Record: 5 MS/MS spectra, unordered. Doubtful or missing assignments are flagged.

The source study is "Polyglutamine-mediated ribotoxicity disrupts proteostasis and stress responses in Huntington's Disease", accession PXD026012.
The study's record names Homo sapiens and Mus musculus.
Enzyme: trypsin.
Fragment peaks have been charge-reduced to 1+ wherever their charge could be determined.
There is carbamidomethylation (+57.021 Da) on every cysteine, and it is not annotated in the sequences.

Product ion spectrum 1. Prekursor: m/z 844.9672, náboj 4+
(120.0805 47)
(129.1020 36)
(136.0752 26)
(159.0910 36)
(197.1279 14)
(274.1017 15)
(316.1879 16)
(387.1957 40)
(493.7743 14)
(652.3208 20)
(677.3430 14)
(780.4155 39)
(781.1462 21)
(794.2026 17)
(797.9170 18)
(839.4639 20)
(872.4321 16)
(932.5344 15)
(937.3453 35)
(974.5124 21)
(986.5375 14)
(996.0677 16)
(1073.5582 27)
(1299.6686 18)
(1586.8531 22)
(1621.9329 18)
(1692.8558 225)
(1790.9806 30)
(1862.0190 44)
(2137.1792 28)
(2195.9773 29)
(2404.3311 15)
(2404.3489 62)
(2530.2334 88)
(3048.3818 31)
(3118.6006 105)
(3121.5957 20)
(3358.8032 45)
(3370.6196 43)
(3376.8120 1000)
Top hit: GESSGKNVTLPAVFKAPIRPDIVNFVHTNLR [60%]
Ions assigned: 120.0805 (imm. F) | 274.1017 (b(3)) | 1586.8531 (b(16)) | 1790.9806 (y(15)) | 1862.0190 (y(16)) | 2137.1792 (y(18)) | 2404.3489 (y(21)) | 3376.8120 (precursor)

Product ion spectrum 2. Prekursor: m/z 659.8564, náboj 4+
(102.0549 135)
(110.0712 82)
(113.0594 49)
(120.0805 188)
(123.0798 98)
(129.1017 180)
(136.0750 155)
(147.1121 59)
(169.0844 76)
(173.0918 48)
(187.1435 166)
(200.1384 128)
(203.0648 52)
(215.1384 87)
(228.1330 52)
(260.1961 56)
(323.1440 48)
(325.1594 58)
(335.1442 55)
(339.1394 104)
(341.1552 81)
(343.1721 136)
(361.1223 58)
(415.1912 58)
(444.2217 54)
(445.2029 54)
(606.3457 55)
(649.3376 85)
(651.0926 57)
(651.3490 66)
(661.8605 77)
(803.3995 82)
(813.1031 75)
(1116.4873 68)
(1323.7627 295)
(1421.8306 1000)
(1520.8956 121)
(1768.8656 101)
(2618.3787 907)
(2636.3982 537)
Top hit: EADETKLAEEVPLKILAHNGFVGR [60%]; else TPGEEILVKHM(ox)GSRLYSVSYLLK [5%]
Ions assigned (best match): 102.0549 (a(1)) | 110.0712 (imm. H) | 120.0805 (imm. F) | 173.0918 (a(2)) | 323.1440 (internal-AHN) | 606.3457 (y(11)++) | 649.3376 (y(6)) | 1116.4873 (b(10)) | 1421.8306 (y(13)) | 1520.8956 (y(14)) | 2636.3982 (precursor)

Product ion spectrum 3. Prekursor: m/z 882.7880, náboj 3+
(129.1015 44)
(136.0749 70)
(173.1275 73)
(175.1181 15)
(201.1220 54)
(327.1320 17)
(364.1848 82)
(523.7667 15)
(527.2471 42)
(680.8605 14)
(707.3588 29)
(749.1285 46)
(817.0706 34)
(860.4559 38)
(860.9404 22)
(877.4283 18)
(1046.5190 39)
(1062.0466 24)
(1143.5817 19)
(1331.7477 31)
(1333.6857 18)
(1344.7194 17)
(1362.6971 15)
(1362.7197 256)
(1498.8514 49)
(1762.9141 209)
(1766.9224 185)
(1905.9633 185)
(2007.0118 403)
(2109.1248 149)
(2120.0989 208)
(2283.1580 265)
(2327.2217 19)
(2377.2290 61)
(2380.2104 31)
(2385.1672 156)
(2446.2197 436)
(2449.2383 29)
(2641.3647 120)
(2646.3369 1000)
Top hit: SIYYITGESKEQVANSAFVERVR [90%]
Ions assigned: 136.0749 (imm. Y) | 173.1275 (a(2)) | 175.1181 (y(1)) | 201.1220 (b(2)) | 327.1320 (internal-YY) | 364.1848 (b(3)) | 527.2471 (b(4)) | 860.4559 (y(15)++) | 1905.9633 (y(17)) | 2007.0118 (y(18)) | 2120.0989 (y(19)) | 2283.1580 (y(20)) | 2446.2197 (y(21)) | 2646.3369 (precursor)

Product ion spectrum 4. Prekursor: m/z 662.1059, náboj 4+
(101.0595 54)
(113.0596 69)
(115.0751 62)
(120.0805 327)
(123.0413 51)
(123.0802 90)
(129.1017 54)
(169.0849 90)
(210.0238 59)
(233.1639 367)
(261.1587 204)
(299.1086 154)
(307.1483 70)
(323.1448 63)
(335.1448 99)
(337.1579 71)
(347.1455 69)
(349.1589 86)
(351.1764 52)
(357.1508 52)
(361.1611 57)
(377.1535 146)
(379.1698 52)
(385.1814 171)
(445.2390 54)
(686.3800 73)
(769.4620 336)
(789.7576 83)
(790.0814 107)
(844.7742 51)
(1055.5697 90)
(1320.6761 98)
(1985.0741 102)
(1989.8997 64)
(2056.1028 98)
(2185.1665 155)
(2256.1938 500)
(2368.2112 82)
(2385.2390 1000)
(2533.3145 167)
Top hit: LFEAEAQDLFRDIQSLPQKAAVR [90%]
Ions assigned: 120.0805 (imm. F) | 233.1639 (a(2)) | 261.1587 (b(2)) | 769.4620 (y(7)) | 844.7742 (y(22)+++) | 1985.0741 (y(17)) | 2056.1028 (y(18)) | 2185.1665 (y(19)) | 2256.1938 (y(20)) | 2368.2112 (y(21)-NH3) | 2385.2390 (y(21))

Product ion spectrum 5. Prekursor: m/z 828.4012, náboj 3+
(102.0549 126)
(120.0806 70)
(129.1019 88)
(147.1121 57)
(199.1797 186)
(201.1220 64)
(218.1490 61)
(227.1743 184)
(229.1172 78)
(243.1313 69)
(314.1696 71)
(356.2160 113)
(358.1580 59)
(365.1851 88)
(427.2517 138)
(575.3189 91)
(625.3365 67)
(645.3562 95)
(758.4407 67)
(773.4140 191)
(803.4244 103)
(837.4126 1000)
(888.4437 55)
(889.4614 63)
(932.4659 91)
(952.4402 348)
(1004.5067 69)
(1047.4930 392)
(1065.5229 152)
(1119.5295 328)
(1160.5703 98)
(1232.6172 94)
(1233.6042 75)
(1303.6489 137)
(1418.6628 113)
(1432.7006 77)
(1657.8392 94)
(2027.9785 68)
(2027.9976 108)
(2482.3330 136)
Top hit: AFKDIDIEDLEELDPDFIM(ox)AK [99%]
Ions assigned: 102.0549 (imm. E) | 120.0806 (imm. F) | 129.1019 (y(1)-H2O) | 147.1121 (y(1)) | 201.1220 (y(2)-NH3) | 218.1490 (y(2)) | 229.1172 (internal-DI) | 243.1313 (internal-IE) | 358.1580 (internal-DIE) | 365.1851 (y(3)) | 575.3189 (b(5)) | 625.3365 (y(5)) | 773.4140 (y(7)-CH4SO) | 803.4244 (b(7)) | 837.4126 (y(7)) | 888.4437 (y(8)-CH4SO) | 932.4659 (b(8)) | 952.4402 (y(8)) | 1047.4930 (b(9)) | 1065.5229 (y(9)) | 1160.5703 (b(10)) | 1418.6628 (b(12))